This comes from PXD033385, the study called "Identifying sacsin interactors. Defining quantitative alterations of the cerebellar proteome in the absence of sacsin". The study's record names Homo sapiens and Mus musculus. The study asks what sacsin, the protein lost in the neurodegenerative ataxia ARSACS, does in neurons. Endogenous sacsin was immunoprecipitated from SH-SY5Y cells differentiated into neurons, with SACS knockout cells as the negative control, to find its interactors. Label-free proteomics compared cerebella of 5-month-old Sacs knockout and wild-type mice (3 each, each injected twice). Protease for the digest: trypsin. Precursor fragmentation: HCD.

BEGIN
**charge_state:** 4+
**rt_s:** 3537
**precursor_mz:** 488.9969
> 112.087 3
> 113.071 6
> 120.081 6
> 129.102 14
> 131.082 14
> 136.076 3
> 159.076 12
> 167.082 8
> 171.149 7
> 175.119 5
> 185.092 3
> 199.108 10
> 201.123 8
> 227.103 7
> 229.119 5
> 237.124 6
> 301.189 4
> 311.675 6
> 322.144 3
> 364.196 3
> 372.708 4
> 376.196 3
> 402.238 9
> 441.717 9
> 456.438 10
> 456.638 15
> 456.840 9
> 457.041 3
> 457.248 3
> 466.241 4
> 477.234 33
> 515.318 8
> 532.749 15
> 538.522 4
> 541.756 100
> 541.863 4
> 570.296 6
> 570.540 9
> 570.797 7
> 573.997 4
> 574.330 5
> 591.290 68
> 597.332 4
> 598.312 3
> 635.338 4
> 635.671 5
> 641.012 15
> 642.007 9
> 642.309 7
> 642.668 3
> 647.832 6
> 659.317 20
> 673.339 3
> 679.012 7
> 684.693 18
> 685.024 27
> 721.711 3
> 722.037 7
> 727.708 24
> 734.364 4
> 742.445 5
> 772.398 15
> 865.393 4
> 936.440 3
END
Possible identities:
* VKEGMNIVEAMERFGSR | 0.98
Molecular formula: C82H137N25O26S2
Monoisotopic mass: 1951.9608 Da
Precursor mass error: -1.2 ppm
Bonds covered: 9 of 16
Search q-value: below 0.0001
Peak identities: 175.119 (y1) | 466.241 (y4) | 311.675 (y5²⁺) | 376.196 (y6²⁺) | 441.717 (y7²⁺) | 477.234 (y8²⁺) | 541.756 (y9²⁺) | 591.290 (y10²⁺) | 647.832 (y11²⁺) | 659.317 (b6) | 772.398 (b7) | 734.364 (y6-NH3) | 865.393 (y7-NH3) | 936.440 (y8-NH3) | 532.749 (y9-H2O²⁺) | 199.108 (b4-NH3²⁺) | 201.123 (internal VE-CO) | 229.119 (internal VE) | 112.087 (imm R-NH3) | 120.081 (imm F)